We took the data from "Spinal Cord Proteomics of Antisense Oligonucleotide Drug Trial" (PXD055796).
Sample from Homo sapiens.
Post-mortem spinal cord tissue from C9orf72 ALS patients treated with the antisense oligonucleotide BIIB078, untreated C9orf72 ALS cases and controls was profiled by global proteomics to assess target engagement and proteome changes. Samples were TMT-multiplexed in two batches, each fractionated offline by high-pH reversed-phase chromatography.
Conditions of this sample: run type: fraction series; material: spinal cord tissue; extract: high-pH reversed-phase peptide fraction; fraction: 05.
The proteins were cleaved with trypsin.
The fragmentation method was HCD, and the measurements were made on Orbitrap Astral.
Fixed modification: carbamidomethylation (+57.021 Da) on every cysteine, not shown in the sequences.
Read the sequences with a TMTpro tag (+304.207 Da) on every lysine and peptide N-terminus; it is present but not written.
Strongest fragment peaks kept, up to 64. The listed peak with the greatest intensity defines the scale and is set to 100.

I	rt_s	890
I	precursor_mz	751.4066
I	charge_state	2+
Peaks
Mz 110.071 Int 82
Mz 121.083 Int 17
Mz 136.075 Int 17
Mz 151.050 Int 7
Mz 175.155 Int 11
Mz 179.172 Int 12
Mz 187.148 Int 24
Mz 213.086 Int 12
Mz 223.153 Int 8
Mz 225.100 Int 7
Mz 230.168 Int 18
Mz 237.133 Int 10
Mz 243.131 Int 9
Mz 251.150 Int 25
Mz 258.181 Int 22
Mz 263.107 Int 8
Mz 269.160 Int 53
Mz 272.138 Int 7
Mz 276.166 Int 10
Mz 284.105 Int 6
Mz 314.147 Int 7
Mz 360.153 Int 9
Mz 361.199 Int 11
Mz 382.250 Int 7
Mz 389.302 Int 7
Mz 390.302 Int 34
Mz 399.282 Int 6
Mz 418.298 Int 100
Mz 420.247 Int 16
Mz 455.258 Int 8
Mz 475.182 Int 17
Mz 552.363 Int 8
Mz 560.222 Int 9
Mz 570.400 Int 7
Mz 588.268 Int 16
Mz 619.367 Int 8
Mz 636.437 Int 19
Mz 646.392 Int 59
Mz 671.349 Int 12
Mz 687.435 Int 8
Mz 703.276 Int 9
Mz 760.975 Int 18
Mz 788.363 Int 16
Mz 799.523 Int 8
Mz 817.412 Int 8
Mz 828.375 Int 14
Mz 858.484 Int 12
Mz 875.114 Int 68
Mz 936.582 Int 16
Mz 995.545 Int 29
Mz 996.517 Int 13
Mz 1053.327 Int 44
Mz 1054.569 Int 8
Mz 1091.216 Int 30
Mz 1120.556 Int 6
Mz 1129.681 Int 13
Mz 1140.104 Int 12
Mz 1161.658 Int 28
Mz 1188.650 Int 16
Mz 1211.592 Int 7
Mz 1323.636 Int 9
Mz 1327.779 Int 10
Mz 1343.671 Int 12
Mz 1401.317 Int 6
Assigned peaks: 418.298 is b1, 110.071 is imm(H), 646.392 is b3, 269.160 is y2, 390.302 is a1, 251.150 is y2-H2O, 475.182 is int PDFD, 588.268 is int PDFDL, 858.484 is b5, 703.276 is int PMPDFD, 360.153 is int PDF, 382.250 is y3, 1120.556 is b7
Peptide matches:
* IPMPDFDLHL, very high
Molecular formula: C64[13C]7H109N13[15N]2O18S | Calculated mass: 1500.7971 Da | Precursor error: +1.0 ppm | Matched intensity: 37% | Bond coverage: 5 of 9 | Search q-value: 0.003 | Protein match: Neuroblast differentiation-associated protein AHNAK (AHNAK, Q09666) | Position in protein: 2963-2972 | Specificity: one end was not made by the enzyme | Stretches of unproven order: P2-M3, P4-D5, F6-D7, H9-L10